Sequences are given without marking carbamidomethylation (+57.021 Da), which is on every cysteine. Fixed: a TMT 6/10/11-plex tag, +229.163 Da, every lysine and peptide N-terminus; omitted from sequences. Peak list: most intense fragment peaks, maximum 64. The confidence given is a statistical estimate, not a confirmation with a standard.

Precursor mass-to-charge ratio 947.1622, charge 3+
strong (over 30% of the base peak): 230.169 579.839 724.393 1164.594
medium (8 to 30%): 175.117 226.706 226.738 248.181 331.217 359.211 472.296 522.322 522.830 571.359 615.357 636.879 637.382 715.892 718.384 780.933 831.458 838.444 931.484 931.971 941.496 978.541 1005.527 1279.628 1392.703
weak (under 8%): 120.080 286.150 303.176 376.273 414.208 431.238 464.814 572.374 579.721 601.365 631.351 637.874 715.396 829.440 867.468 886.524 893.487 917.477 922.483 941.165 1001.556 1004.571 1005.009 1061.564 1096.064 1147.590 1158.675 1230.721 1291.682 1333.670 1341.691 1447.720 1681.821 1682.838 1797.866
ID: ELVKDDAW(diox)LDGEFISTVQQR
Assignment confidence: 90%
PTMs: dioxidation on W8
Chemical formula: C120[13C]8H201N29[15N]2O41
Precursor mass error: -5.5 ppm
Neutral mass: 2838.465 Da
Residues the ladder does not order: G11-E12, T16-V17
Annotation: b6 2+ 579.839, b8 2+ 724.393, y10 1164.594, tag ion 230.169, b7 2+ 615.357, b5 2+ 522.322, b10 2+ 838.444, y12 1392.703, y6 718.384, b1 359.211, y11 1279.628, y1 175.117, b12 2+ M+1 931.971, y7 831.458, b12 2+ 931.484, b2 472.296, b9 2+ 780.933, y8 978.541, b3 571.359, b13 2+ M+1 1005.527, b5 2+ M+1 522.830, p-NH3 3+ 941.496, b8-NH3 2+ 715.892, a1 331.217, b8-H2O 2+ 715.396, immonium F 120.080, y14 M+1 1682.838, b13 2+ 1005.009, y2-NH3 286.150, y3 431.238, b12-H2O 2+ 922.483, y14 1681.821, y5 631.351, b15-H2O 2+ 1096.064, b6 1158.675, y3-NH3 414.208, b10-H2O 2+ 829.440, b14 2+ 1061.564, b4 2+ 464.814, y2 303.176, y10-NH3 1147.590, p-H2O 3+ 941.165

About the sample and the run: organism=Arabidopsis thaliana. Enzymatic digestion was performed using trypsin. For these measurements the instrument was Q Exactive and fragmentation was done by HCD.